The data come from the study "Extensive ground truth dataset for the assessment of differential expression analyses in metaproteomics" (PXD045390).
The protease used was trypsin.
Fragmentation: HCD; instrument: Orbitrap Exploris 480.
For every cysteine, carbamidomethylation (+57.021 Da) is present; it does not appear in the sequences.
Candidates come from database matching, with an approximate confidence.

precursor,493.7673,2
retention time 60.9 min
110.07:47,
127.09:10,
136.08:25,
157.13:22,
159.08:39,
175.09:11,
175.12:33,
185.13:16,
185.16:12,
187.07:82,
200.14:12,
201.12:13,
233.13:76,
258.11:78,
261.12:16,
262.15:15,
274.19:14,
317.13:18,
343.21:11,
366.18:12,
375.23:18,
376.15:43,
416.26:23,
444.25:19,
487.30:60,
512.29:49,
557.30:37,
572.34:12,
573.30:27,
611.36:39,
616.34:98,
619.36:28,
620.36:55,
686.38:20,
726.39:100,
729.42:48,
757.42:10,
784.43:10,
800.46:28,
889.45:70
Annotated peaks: 159.08 = a2, 175.12 = y1, 187.07 = b2, 258.11 = b3, 416.26 = y4, 487.30 = y5, 616.34 = y6, 729.42 = y7, 800.46 = y8
Peptide candidates:
- DAALEAGAIR 99%
Modified residues: none; Chemical formula: C41H71N13O15; Monoisotopic mass: 985.5193 Da; Error: +0.8 ppm; Cleavages seen: 6 of 9; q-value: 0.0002; Measured neutral mass: 985.520 Da